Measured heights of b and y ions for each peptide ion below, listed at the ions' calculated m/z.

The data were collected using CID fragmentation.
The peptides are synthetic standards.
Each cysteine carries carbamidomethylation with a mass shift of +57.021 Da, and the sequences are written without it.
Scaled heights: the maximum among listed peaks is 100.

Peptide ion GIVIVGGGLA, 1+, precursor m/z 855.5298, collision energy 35
270.181   2 b3
383.265   3 b4
473.272   5 y6
482.334   8 b5
539.355   5 b6
586.356   5 y7
596.377   7 b7
653.398   20 b8
685.424   2 y8
766.482   100 b9
798.508   4 y9

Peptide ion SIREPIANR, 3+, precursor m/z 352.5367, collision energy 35
175.119   3 y1
180.603   3 y3++
201.123   9 b2
243.637   3 b4++
285.672   7 y5++
289.162   7 y2
292.164   13 b5++
360.199   100 y3
384.224   4 b7++
428.243   83 y7++
473.283   4 y4
484.785   3 y8++
486.267   12 b4
583.320   10 b5
696.404   1 b6

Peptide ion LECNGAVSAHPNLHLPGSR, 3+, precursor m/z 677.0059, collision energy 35
243.134   8 b2
262.151   1 y2
333.688   1 y6++
390.230   2 y7++
403.165   7 b3
416.225   9 y4
447.251   1 y8++
495.778   14 y9++
517.208   4 b4
520.235   2 b10++
529.309   4 y5
564.307   9 y10++
568.761   4 b11++
574.229   5 b5
599.826   10 y11++
625.783   2 b12++
643.342   41 y12++
645.266   6 b6
666.368   6 y6
692.876   31 y13++
728.394   15 y14++
744.334   8 b7
750.854   2 b14++
756.905   16 y15++
779.452   1 y7
807.396   7 b15++
813.927   41 y16++
831.367   2 b8
855.923   1 b16++
884.433   2 b17++
893.942   100 y17++
902.404   10 b9
927.949   3 b18++
958.463   8 y18++
990.548   7 y9
1039.463   3 b10

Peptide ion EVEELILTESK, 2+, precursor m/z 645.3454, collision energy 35
229.118   2 b2
234.145   7 y2
345.705   8 y6++
358.161   2 b3
363.187   14 y3
464.235   64 y4
466.769   3 y8++
487.203   3 b4
531.290   3 y9++
577.319   100 y5
580.824   1 y10++
600.288   10 b5
690.403   52 y6
713.372   15 b6
803.487   25 y7
826.456   16 b7
927.503   6 b8
932.530   14 y8
1056.546   2 b9
1061.573   18 y9
1143.578   1 b10

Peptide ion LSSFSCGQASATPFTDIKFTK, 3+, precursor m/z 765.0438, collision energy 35
262.166   3 y4++
288.155   3 b3
318.708   2 y5++
395.229   3 y3
435.224   5 b4
500.279   2 y8++
522.256   10 b5
523.324   11 y4
548.805   36 y9++
599.329   21 y10++
634.848   11 y11++
636.408   11 y5
678.364   23 y12++
682.286   2 b6
713.882   26 y13++
739.308   8 b7
751.435   7 y6
777.912   5 y14++
806.422   36 y15++
852.483   5 y7
867.367   5 b8
886.438   49 y16++
929.954   90 y17++
938.404   7 b9
949.951   3 b18++
999.551   3 y8
1003.488   44 y18++
1023.485   5 b19++
1025.436   8 b10
1047.004   100 y19++
1090.520   38 y20++
1096.604   30 y9
1197.651   8 y10
1355.721   3 y12

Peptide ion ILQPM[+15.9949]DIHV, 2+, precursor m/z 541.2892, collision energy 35
227.175   15 b2
242.132   3 y4++
255.145   4 y2
315.649   3 y5++
355.234   36 b3
368.229   8 y3
428.205   29 y7++
482.750   7 b8++
483.256   12 y4
484.747   6 y8++
599.322   1 b5
714.349   5 b6
727.344   100 y6
827.433   1 b7
855.403   11 y7

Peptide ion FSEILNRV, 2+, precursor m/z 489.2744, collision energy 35
235.108   23 b2
251.161   2 y4++
274.187   7 y2
364.150   26 b3
372.224   15 y6++
388.230   59 y3
415.740   5 y7++
430.735   60 b7++
477.234   35 b4
501.314   100 y4
590.318   16 b5
614.398   49 y5
704.361   2 b6
743.441   53 y6
830.473   16 y7
860.462   5 b7

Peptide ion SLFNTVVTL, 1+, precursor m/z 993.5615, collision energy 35
348.192   1 b3
431.286   1 y4
462.235   7 b4
532.334   3 y5
563.282   11 b5
646.377   7 y6
662.351   79 b6
761.419   100 b7
793.445   10 y7
862.467   76 b8

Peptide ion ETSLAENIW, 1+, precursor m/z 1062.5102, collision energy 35
502.251   3 b5
561.267   3 y4
631.293   4 b6
632.304   4 y5
745.336   17 b7
832.420   3 y7
858.420   100 b8

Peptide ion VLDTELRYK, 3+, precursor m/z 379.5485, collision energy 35
213.160   9 b2
290.184   5 y4++
405.229   6 y6++
462.743   100 y7++
519.285   41 y8++